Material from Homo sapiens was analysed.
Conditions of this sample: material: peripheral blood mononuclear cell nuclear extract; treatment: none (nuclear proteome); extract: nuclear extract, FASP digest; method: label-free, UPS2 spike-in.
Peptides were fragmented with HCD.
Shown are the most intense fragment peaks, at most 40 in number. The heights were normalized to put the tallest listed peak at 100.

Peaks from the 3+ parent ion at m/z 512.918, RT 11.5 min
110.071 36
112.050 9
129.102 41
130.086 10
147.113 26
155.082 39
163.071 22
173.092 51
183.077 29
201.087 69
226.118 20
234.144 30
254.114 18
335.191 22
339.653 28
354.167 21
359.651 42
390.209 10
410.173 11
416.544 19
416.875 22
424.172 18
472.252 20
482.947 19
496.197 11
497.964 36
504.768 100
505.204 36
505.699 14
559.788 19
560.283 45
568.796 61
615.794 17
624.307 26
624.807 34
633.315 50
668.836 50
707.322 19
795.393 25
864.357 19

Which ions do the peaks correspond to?
147.11 (y1), 234.14 (y2), 335.19 (y3), 472.25 (y4), 795.39 (y7), 504.77 (y9++), 568.80 (y10++), 633.32 (y11++), 668.84 (y12++), 201.09 (b2), 129.10 (y1-H2O), 130.09 (y1-NH3), 559.79 (y10-H2O++), 560.28 (y10-NH3++), 624.31 (y11-H2O++), 624.81 (y11-NH3++), 183.08 (b2-H2O), 254.11 (b3-H2O), 173.09 (a2), 110.07 (Imm-H)

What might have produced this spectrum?
EAAEQGRPPEHTSK, 99%

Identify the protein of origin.
Importin subunit beta-1 (KPNB1, Q14974), residues 299 to 312.

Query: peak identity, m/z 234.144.
The ion at m/z 234.144 is y2, corresponding to the last 2 residues (SK), charge 1+.

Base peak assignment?
You are looking at y9++ at m/z 504.768, which corresponds to the last 9 residues (GRPPEHTSK), charge 2+.

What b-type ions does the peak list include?
b2.